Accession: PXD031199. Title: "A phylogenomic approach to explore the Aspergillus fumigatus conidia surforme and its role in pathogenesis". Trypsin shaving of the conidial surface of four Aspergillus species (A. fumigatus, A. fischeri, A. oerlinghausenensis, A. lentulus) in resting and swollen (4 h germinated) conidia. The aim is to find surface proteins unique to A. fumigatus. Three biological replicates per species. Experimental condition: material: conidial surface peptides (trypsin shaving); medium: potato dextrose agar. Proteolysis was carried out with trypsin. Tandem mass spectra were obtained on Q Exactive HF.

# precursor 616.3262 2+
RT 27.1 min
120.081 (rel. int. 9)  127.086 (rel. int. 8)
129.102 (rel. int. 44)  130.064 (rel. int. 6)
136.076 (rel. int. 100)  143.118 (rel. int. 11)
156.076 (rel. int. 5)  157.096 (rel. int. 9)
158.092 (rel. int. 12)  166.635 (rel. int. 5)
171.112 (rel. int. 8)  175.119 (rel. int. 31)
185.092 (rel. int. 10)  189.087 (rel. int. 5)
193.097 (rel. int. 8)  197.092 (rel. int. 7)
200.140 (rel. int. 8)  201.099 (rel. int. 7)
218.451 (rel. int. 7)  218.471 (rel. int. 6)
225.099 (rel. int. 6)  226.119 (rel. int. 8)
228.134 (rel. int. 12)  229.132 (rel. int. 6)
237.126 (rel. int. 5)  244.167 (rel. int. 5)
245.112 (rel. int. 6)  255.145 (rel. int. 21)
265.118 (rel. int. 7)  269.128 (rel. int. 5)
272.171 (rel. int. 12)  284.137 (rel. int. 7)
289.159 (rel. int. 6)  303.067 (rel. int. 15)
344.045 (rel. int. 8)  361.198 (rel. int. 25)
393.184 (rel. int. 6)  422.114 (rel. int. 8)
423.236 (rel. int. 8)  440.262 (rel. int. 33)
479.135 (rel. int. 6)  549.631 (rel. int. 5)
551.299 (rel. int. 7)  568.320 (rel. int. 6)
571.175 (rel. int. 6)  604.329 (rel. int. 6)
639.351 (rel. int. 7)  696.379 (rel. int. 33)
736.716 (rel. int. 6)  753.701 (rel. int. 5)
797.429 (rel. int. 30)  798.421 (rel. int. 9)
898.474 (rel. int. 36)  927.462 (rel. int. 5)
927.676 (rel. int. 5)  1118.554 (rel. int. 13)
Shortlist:
  IGYTTGAQPAPR (very strong)
Modified residues: none
Chemical formula: C54H86N16O17
Theoretical neutral mass: 1230.6357 Da
Precursor error: +1.8 ppm
Matched intensity: 56%
Cleavages seen: 10 of 11
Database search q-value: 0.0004
From protein: Cell wall protein phiA (phiA, B0Y004)
Residues: 104-115
Peak labels: 136.076 [imm Y], 143.118 [a2], 158.092 [y1-NH3], 171.112 [b2], 175.119 [y1], 226.119 [internal QP], 237.126 [internal YT-CO], 255.145 [y2-NH3], 265.118 [internal YT], 272.171 [y2], 423.236 [y4-NH3], 440.262 [y4], 551.299 [y5-NH3], 568.320 [y5], 639.351 [y6], 696.379 [y7], 797.429 [y8], 898.474 [y9], 1118.554 [y11]